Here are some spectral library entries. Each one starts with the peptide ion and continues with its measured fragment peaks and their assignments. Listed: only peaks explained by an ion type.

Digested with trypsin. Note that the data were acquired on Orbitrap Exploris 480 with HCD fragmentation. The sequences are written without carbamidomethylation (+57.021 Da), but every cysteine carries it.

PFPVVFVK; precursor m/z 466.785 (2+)
120.081 16 immonium F
129.102 7 y1-18
130.086 5 y1-17
147.113 14 y1
169.133 17 internal PV-28
197.128 23 internal PV
217.133 100 a2
219.149 3 internal VF-28
245.129 22 b2
246.181 7 y2
247.144 6 internal VF
296.197 22 y5(2+)
344.198 4 internal FPV
344.723 15 y6(2+)
393.249 21 y3
443.264 23 internal FPVV
492.317 18 y4
540.318 3 b5
542.333 8 internal PVVFV
591.385 9 y5
688.438 48 y6
835.503 8 y7
Match probability: 99%

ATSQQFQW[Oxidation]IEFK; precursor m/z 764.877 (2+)
120.081 41 immonium F
129.102 36 y1-18
130.086 25 y1-17
145.097 50 a2
147.113 52 y1
155.081 29 b2-18
173.092 53 b2
198.087 14 internal SQ-18
216.098 56 internal SQ
242.114 26 b3-18
257.124 15 internal QQ
276.134 21 internal QF
294.181 73 y2
344.156 22 internal SQQ
405.212 56 y3-18
423.223 50 y3
536.308 37 y4
720.372 100 y5-18
738.382 24 y5
848.430 15 y6-18
849.412 26 y6-17
866.440 40 y6
1013.509 84 y7
1124.545 35 y8-17
1141.566 52 y8
1252.600 16 y9-17
1356.659 23 y10
Match probability: 90%